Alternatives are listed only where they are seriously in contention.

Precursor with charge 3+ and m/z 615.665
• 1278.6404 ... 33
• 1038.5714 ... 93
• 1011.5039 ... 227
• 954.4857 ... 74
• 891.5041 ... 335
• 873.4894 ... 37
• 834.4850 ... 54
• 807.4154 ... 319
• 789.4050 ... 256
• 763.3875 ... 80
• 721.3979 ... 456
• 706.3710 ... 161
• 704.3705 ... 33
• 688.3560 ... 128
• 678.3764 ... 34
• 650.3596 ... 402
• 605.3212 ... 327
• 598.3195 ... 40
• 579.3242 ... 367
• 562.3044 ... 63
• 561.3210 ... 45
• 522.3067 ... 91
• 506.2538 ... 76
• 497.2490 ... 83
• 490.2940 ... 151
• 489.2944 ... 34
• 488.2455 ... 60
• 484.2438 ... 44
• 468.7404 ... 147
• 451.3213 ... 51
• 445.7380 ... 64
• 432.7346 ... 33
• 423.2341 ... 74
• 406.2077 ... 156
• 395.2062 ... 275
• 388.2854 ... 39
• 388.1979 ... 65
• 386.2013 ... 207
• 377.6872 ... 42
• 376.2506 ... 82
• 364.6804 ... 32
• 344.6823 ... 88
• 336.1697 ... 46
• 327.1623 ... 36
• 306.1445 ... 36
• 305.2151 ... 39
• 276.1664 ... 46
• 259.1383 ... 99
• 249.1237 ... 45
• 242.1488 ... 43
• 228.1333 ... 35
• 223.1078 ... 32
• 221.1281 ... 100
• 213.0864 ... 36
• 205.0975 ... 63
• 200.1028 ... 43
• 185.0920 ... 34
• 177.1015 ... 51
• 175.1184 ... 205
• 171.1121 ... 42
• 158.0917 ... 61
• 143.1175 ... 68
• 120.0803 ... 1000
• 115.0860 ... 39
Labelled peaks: imm. F at 120.0803 | int. GL-CO at 143.1175 | y1-NH3 at 158.0917 | int. GL at 171.1121 | y1 at 175.1184 | int. FG-CO at 177.1015 | int. AAG at 200.1028 | int. FG at 205.0975 | int. TF-CO at 221.1281 | int. AGV at 228.1333 | int. GLA at 242.1488 | int. TF at 249.1237 | y2-NH3 at 259.1383 | y2 at 276.1664 | whole tag at 305.2151 | int. TFG at 306.1445 | b1 at 376.2506 | y3-NH3 at 406.2077 | y3 at 423.2341 | b2 at 490.2940 | y4 at 522.3067 | y5 at 579.3242 | b3 at 605.3212 | y6 at 650.3596 | a4 at 678.3764 | b4-H2O at 688.3560 | y7-NH3 at 704.3705 | b4 at 706.3710 | y7 at 721.3979 | b5-H2O at 789.4050 | b5 at 807.4154 | y8 at 834.4850 | y9-H2O at 873.4894 | y9 at 891.5041 | b6 at 954.4857 | b7 at 1011.5039 | y10 at 1038.5714
Leading candidate: [TMTpro]-ANDTTFGLAAGVFTR 0.99
Elemental formula: C76[13C]7H130N20[15N]2O25; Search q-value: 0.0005; From protein: 4-trimethylaminobutyraldehyde dehydrogenase (ALDH9A1, P49189); Position in protein: 412-426; Neutral mass: 1843.973 Da; Residues the ladder does not order: none

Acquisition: The sample was prepared from Homo sapiens. Sample details: run type: fraction series; material: spinal cord tissue; extract: high-pH reversed-phase peptide fraction; fraction: 06. Protein digestion was performed with trypsin. Instrument: Orbitrap Astral (fragmentation by HCD).